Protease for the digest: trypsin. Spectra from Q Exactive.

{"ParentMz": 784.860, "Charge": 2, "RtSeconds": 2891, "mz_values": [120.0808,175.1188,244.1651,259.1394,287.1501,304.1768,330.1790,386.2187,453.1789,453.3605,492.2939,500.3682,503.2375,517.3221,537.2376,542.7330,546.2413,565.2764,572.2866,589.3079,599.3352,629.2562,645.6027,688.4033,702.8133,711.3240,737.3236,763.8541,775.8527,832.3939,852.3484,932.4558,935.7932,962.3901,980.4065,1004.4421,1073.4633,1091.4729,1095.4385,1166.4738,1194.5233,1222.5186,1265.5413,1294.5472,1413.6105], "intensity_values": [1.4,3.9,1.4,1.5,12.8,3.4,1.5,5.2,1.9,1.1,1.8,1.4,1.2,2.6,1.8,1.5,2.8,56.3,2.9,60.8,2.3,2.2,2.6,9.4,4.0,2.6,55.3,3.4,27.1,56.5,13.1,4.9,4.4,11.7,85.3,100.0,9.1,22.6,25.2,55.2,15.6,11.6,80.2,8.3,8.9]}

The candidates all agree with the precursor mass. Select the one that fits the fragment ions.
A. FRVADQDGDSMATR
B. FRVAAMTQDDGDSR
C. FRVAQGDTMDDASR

Answer: A
Series b and y, matched ions: 16 for A, 6 for B and 6 for C.

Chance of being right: 99%
Peak labels: Imm-F (120.0808), y1 (175.1188), y2-NH3 (259.1394), b2-NH3 (287.1501), b2 (304.1768), y3-NH3 (330.1790), b3-NH3 (386.2187), b10-H2O 2+ (537.2376), b10 2+ (546.2413), y5 (565.2764), b5-NH3 (572.2866), b5 (589.3079), y13-NH3 2+ (702.8133), y13 2+ (711.3240), y7 (737.3236), parent-H2O 2+ (775.8527), b7 (832.3939), y8 (852.3484), y9-H2O (962.3901), y9 (980.4065), b9 (1004.4421), b10-H2O (1073.4633), b10 (1091.4729), y10 (1095.4385), y11 (1166.4738), a11 (1194.5233), b11 (1222.5186), y12 (1265.5413)